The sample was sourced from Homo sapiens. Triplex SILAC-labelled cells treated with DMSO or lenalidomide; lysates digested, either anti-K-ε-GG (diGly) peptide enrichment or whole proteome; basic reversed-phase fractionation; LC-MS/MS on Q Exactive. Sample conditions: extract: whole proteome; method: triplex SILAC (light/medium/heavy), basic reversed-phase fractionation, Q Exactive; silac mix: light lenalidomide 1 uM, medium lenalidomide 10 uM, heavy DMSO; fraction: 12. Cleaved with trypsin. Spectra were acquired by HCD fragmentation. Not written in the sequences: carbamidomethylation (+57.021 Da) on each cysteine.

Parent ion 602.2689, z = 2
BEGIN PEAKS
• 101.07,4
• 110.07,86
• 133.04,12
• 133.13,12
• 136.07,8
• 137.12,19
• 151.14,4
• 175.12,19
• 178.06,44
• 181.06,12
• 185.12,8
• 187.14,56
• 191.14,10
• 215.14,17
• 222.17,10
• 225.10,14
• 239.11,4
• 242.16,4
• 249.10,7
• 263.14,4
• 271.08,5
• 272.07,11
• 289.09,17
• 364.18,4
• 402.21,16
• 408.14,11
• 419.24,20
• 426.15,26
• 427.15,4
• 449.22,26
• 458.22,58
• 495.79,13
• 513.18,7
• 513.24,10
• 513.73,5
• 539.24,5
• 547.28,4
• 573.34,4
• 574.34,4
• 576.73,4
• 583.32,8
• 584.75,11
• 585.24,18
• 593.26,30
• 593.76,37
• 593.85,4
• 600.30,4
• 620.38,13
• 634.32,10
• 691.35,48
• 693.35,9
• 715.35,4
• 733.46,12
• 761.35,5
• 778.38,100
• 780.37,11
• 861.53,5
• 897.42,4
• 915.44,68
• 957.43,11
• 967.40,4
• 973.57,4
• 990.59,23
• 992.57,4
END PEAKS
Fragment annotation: 175.12 = y1; 419.24 = y3; 691.35 = y6; 778.38 = y7; 915.44 = y8; 458.22 = y8(2+); 289.09 = b2; 426.15 = b3; 513.18 = b4; 402.21 = y3-NH3; 761.35 = y7-NH3; 449.22 = y8-H2O(2+); 513.24 = y9-H2O(2+); 513.73 = y9-NH3(2+); 271.08 = b2-H2O; 272.07 = b2-NH3; 408.14 = b3-H2O; 133.04 = a1; 593.26 = precursor-H2O(2+); 593.76 = precursor-NH3(2+); 225.10 = internal-HS; 101.07 = Q immonium; 110.07 = H immonium
Rank 1: CQHSGSQPFR, probability 0.99
Mods: only the fixed ones
Formula: C49H74N18O16S
Theoretical neutral mass: 1202.5251 Da
Mass error: -1.5 ppm
Bond coverage: 5 of 9
Taxon: Homo sapiens
Observed mass: 1202.523 Da